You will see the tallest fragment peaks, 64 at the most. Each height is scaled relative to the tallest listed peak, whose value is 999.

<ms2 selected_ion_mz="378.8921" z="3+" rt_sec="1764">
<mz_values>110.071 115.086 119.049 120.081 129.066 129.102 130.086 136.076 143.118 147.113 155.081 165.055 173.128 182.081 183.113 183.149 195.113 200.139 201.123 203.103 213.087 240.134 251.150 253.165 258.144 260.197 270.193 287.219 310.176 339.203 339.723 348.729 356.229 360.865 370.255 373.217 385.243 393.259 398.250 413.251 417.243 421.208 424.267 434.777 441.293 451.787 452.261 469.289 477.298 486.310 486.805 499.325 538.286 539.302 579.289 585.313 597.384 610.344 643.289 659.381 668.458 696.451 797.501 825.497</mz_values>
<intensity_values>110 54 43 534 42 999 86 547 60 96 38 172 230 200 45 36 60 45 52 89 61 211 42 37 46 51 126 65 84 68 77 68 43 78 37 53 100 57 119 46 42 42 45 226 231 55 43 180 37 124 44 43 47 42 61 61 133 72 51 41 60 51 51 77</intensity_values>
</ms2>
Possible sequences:
#1 RLQAKVEKY 0.99
Calculated monoisotopic mass: 1133.6557 Da; Explained intensity: 34%; Cleavages seen: 7 of 8; Protein match: Bridging integrator 3 (BIN3, Q9NQY0); Neutral mass: 1133.654 Da; Order taken from the database: R1-L2
Identified fragments:
y1: 182.081
y2: 310.176
y4: 538.286
b2: 270.193
b3: 398.250
b4: 469.289
b5: 597.384
b6: 696.451
b6^2+: 348.729
b7: 825.497
b7^2+: 413.251
b8^2+: 477.298
y3-H2O: 421.208
b2-NH3: 253.165
b4-NH3: 452.261
b6-H2O^2+: 339.723
a3: 370.255
a4: 441.293
a6: 668.458
a7: 797.501
p-NH3^3+: 373.217
immonium Y: 136.076

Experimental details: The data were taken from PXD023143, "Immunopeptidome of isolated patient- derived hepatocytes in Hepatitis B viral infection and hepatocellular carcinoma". The specimen is from Homo sapiens. Sample details: extract: HLA-I bound peptides (immunoprecipitation). No protease step here; the peptides were measured undigested. MS instrument: Orbitrap Fusion Lumos | fragmentation: HCD.